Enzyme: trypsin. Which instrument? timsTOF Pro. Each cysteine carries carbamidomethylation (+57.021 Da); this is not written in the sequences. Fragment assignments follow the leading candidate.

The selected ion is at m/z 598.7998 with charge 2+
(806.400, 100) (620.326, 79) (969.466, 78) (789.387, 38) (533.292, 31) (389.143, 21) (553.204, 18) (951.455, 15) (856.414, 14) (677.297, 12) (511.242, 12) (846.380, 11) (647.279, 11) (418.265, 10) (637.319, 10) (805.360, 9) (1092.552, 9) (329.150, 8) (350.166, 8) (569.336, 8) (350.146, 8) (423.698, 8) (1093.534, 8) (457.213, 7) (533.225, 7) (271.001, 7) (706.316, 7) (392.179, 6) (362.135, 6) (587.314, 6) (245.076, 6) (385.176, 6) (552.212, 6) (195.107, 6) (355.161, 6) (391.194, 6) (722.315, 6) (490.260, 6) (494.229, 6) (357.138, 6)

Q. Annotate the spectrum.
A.
y4: 418.265
y5: 533.292
y6: 620.326
y7: 806.400
y8: 969.466
b3: 391.194
y8-H2O: 951.455
b5-NH3: 647.279
internal WSD: 389.143
internal YWSD: 552.212

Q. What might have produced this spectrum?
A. NIYWSDLGTK
Estimated confidence: confident
Other contenders: none in contention

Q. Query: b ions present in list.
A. b3.

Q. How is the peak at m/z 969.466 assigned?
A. The peak at m/z 969.466 is y8: the last 8 residues (YWSDLGTK), charge 1+.